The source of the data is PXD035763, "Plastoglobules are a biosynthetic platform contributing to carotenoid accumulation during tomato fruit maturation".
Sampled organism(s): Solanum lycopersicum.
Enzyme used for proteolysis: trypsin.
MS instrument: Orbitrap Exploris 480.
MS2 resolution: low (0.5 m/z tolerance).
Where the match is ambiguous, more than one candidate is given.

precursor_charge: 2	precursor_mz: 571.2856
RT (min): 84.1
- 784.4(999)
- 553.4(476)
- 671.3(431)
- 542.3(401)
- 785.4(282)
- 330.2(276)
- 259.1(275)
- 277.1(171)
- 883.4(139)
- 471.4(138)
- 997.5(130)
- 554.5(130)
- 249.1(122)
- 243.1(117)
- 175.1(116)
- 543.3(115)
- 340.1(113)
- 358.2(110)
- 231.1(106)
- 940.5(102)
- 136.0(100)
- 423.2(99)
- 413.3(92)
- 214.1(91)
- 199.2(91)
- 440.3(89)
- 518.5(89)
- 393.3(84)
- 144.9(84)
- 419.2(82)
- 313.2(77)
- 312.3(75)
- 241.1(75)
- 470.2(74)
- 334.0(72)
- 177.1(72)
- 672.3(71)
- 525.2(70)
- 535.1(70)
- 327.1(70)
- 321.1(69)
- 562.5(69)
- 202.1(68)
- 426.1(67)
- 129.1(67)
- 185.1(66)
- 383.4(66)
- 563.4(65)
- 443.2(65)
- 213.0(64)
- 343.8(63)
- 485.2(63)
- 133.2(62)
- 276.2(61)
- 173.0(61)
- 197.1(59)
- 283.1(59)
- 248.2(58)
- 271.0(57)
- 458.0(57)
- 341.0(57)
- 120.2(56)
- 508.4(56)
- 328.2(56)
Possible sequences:
- SGGGVLEGFYR [99%]
Mods: none; Molecular formula: C51H76N14O16; Share of listed intensity explained: 56%; Species: Solanum lycopersicum; Precursor neutral mass: 1140.557 Da; Order taken from the database: S1-G2, F9-Y10
Peak labels:
- 784.4: y6
- 671.3: y5
- 542.3: y4
- 785.4: y6 isotope
- 330.2: a5
- 259.1: b4
- 883.4: y7
- 997.5: y9
- 175.1: y1
- 543.3: y4 isotope
- 340.1: b5-18
- 358.2: b5
- 231.1: a4
- 940.5: y8
- 136.0: Imm-Y
- 144.9: b2
- 241.1: b4-18
- 672.3: y5 isotope
- 525.2: y4-17
- 321.1: y2-17
- 562.5: p-18^2+
- 202.1: b3
- 443.2: a6
- 485.2: y3
- 120.2: Imm-F